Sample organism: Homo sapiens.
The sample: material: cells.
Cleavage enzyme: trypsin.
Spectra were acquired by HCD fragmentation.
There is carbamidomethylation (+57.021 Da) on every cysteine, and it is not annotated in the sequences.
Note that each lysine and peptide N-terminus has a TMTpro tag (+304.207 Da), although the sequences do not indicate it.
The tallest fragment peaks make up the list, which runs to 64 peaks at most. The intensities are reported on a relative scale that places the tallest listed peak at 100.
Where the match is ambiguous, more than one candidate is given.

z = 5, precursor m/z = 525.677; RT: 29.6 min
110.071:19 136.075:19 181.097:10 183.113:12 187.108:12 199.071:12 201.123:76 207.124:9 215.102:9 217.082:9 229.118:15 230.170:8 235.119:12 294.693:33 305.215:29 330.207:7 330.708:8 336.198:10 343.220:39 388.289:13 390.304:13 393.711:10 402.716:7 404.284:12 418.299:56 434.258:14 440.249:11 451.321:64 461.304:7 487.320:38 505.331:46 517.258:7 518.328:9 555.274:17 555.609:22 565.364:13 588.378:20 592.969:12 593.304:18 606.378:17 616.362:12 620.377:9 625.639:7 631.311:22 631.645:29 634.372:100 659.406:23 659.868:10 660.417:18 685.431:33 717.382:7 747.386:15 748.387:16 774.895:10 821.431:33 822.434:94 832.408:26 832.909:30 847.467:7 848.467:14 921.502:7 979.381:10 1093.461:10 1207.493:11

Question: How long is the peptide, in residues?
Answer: The peptide has 17 residues.

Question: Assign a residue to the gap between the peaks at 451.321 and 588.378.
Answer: The gap equals 137.057 and corresponds to histidine (H), which has a residue mass of 137.059.

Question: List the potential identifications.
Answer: LSEVDIDDDERPHNPHK (prob. 99%)

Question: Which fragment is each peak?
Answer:
y1 451.321
y2 588.378
y2++ 294.693
y3 685.431
y3++ 343.220
y8++ 659.868
y8+++ 440.249
y9++ 717.382
y10++ 774.895
y11++ 832.408
y11+++ 555.274
y12+++ 592.969
y13+++ 631.311
b1 418.299
b2 505.331
b3 634.372
b5 848.467
b2-H2O 487.320
b3-H2O 616.362
a1 390.304
a3 606.378
int(VD-CO) 187.108
int(SE-H2O) 199.071
int(EV-CO) 201.123
int(PH-CO) 207.124
int(VD) 215.102
int(SE) 217.082
int(EV) 229.118
int(PH) 235.119
imm H 110.071
tag ion 305.215
y11+++ isotope 555.609
y12+++ isotope 593.304
y13+++ isotope 631.645
y11++ isotope 832.909

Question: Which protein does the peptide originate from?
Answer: Spliceosome-associated protein CWC27 homolog (CWC27, Q6UX04), residues 144 to 160.

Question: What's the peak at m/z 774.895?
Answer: m/z 774.895 represents y10++, namely the last 10 residues (DDERPHNPHK), charge 2+.